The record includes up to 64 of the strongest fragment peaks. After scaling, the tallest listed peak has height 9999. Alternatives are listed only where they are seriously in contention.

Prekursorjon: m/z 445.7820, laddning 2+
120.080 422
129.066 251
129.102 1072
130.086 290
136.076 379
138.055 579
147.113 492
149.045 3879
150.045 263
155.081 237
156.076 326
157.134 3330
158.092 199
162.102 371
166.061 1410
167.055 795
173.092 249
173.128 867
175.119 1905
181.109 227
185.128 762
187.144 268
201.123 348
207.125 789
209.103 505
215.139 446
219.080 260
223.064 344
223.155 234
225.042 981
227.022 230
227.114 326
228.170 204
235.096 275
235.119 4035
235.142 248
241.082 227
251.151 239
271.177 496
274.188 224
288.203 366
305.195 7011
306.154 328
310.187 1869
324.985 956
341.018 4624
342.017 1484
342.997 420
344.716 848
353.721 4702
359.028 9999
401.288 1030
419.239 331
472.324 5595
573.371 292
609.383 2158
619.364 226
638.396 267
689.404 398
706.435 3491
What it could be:
- ALPHAILR - secure, 99%
Theoretical neutral mass: 889.5498 Da
Mass error: -0.4 ppm
Share of listed intensity explained: 50%
Bond coverage: 6 of 7
Peptide ends: one end was not made by the enzyme
Marked peaks: a2 = 157.134; y1-NH3 = 158.092; y1 = 175.119; int. HA-CO = 181.109; b2 = 185.128; int. PH-CO = 207.125; int. HA = 209.103; int. PH = 235.119; y2-NH3 = 271.177; y2 = 288.203; y5^2 = 305.195; int. PHA = 306.154; y6^2 = 353.721; y3 = 401.288; b4 = 419.239; y4 = 472.324; y5 = 609.383; y6-NH3 = 689.404; y6 = 706.435

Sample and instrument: Organism of origin: Mus musculus. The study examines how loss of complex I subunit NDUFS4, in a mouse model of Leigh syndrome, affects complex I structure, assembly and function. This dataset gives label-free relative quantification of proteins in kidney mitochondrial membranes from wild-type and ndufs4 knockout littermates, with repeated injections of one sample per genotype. Sample details: material: kidney mitochondrial membranes; genotype: Ndufs4 knockout (-/-); health: Leigh syndrome model; time: age 4-5 weeks. Proteins were proteolysed with trypsin. Fragment spectra were generated by HCD and measured on Q Exactive HF.